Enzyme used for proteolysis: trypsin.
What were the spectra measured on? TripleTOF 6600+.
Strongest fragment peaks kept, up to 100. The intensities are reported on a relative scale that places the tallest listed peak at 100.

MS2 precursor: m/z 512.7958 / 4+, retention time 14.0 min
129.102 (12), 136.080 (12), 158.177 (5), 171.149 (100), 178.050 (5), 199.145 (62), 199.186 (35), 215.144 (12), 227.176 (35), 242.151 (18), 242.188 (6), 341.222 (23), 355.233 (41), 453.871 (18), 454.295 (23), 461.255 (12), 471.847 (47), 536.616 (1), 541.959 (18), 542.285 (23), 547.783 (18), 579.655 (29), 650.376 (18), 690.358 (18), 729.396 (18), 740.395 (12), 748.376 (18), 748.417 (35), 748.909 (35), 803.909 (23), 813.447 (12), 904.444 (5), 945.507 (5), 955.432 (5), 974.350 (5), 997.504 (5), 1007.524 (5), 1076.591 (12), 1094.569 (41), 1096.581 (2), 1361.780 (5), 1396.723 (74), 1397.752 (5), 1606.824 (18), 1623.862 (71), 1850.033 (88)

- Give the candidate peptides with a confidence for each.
  VVLIQVSSKPQAHSIGQTR, very high, 99%

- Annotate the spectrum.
  a2 at 171.15, b2 at 199.15, int. LI at 227.18, int. IQ at 242.15, int. IQV at 341.22, int. LIQ at 355.23, y4 at 461.26, y15 3+ at 541.96, y10 2+ at 547.78, y16 3+ at 579.66, y18 3+ at 650.38, y13-NH3 2+ at 690.36, b14-NH3 2+ at 729.40, y14 2+ at 748.42, y15-NH3 2+ at 803.91, y9 at 997.50, y10 at 1094.57, y13 at 1396.72, y15-NH3 at 1606.82, y15 at 1623.86, y17 at 1850.03

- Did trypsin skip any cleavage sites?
  Zero.

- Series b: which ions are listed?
  b2.

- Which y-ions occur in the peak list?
  y4, y9, y10, y13, y14, y15, y16, y17 and y18.